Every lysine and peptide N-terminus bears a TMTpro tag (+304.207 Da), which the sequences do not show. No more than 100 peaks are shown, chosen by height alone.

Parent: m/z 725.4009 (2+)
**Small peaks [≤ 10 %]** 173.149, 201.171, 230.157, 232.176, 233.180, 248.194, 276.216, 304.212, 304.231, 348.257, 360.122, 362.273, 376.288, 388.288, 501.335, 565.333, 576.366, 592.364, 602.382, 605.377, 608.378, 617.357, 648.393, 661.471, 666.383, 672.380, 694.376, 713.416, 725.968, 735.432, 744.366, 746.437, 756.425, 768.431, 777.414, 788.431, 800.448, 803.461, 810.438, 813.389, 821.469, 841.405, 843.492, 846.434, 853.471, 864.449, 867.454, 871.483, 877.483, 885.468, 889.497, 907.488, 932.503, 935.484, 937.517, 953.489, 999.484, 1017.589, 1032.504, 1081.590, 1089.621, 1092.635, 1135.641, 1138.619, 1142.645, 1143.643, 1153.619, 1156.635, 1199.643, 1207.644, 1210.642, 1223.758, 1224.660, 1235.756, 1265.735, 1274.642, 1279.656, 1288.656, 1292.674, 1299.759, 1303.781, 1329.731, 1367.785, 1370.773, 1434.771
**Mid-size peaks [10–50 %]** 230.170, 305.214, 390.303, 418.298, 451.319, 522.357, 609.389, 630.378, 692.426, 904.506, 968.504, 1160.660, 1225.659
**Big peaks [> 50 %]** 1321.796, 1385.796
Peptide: IM[+15.9949]EM[+15.9949]SAK, 0.99
Mods: oxidation on M2 and oxidation on M4 | Elemental formula: C49[13C]14H110N10[15N]4O19S2 | Share of listed intensity explained: 35% | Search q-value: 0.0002 | Source protein: 4-trimethylaminobutyraldehyde dehydrogenase (Aldh9a1, Q9JLJ2) | Protein's organism: Mus musculus | Neutral mass: 1448.787 Da | Residues the ladder does not order: none
Explained peaks: 305.214 is cleaved tag, 390.303 is a1, 418.298 is b1, 451.319 is y1, 501.335 is b2-CH4SO, 522.357 is y2, 565.333 is b2, 592.364 is y3-NH3, 609.389 is y3, 630.378 is b3-CH4SO, 666.383 is a3, 692.426 is y4-CH4SO, 694.376 is b3, 756.425 is y4, 777.414 is b4-CH4SO, 821.469 is y5-CH4SO, 841.405 is b4, 864.449 is b5-CH4SO, 867.454 is y5-H2O, 885.468 is y5, 935.484 is b6-CH4SO, 968.504 is y6-CH4SO, 999.484 is b6, 1032.504 is y6

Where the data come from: The sample comes from Mus musculus. The sample: strain: C57BL/6J; genotype: wild type; mixed in run: ages 6, 15, 24 and 30 months. Enzymatic digestion was performed using trypsin. The instrument used was Orbitrap Fusion Lumos.